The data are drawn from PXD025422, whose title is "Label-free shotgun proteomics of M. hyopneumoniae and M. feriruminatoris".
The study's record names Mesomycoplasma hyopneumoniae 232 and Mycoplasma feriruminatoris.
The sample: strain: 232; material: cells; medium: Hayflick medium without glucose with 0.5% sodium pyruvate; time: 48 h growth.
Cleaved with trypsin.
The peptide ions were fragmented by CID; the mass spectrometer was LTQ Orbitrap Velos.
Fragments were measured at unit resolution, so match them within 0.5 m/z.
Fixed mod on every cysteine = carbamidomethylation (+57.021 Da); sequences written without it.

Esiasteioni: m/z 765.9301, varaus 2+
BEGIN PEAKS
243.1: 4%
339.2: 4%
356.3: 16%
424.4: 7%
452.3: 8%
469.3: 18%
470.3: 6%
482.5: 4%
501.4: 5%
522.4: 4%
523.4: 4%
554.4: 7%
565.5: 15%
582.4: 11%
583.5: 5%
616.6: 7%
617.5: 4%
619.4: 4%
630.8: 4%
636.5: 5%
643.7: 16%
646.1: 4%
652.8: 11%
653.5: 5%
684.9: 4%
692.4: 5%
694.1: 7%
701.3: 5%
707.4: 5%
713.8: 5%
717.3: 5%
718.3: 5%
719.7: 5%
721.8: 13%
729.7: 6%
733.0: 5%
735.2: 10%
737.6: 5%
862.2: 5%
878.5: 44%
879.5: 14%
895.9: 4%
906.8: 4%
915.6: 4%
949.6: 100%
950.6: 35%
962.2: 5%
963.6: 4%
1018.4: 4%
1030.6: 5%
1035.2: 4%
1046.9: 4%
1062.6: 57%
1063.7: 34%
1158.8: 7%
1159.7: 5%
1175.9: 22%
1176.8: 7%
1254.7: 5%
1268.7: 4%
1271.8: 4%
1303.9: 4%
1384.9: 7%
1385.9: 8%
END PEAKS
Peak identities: 501.4 is y4; 616.6 is y5 +D; 878.5 is y7 +DF; 949.6 is y8 +A; 1062.6 is y9 +L; 1175.9 is y10 +L; 1303.9 is y11 +Q; 652.8 is y11^2+; 356.3 is b3 +INQ; 469.3 is b4 +L; 582.4 is b5 +L; 915.6 is b8 +ADF; 1030.6 is b9 +D; 1271.8 is b11 +QL; 1384.9 is b12 +I; 643.7 is y11-H2O^2+; 339.2 is b3-NH3; 452.3 is b4-NH3; 565.5 is b5-NH3; 636.5 is b6-NH3; 1254.7 is b11-NH3; 554.4 is a5; 470.3 is b4 isotope; 583.5 is b5 isotope; 617.5 is y5 isotope; 879.5 is y7 isotope; 950.6 is y8 isotope; 1063.7 is y9 isotope; 1176.8 is y10 isotope; 1385.9 is b12 isotope
Possible identities:
1) INQLLADFDQLIK [secure, 99%]
Mods: none | Calculated mass: 1529.8453 Da | Mass error: +0.2 ppm | Explained intensity: 73% | Bonds covered: 9 of 12 | From protein: tRNA modification GTPase MnmE (mnmE, Q601N0) | Observed mass: 1529.846 Da | Residues the ladder does not order: I1-N2, D7-F8, Q10-L11